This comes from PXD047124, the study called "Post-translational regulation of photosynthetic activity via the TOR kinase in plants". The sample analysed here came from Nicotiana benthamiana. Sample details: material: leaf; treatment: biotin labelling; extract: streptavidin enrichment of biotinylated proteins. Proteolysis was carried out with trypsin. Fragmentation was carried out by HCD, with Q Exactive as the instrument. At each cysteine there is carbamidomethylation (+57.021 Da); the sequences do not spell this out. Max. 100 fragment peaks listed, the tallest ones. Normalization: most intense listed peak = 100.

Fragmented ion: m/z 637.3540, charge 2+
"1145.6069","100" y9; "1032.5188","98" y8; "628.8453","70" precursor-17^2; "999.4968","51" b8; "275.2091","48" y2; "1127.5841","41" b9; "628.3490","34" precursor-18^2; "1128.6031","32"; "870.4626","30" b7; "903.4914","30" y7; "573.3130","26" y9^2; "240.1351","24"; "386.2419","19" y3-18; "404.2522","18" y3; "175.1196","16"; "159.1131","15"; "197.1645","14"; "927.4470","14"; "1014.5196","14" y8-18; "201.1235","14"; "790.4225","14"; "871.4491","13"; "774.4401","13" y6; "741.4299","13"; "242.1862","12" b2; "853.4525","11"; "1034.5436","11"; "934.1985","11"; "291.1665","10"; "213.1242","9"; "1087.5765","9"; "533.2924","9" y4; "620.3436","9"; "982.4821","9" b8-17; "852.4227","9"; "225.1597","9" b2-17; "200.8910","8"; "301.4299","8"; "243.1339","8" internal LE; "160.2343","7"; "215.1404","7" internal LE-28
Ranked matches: {"KLEEQLEEKK": 0.99}
Modified residues: none
Theoretical neutral mass: 1272.6925 Da
Precursor error: +0.7 ppm
Bond coverage: 8 of 9
Order taken from the database: Q5-L6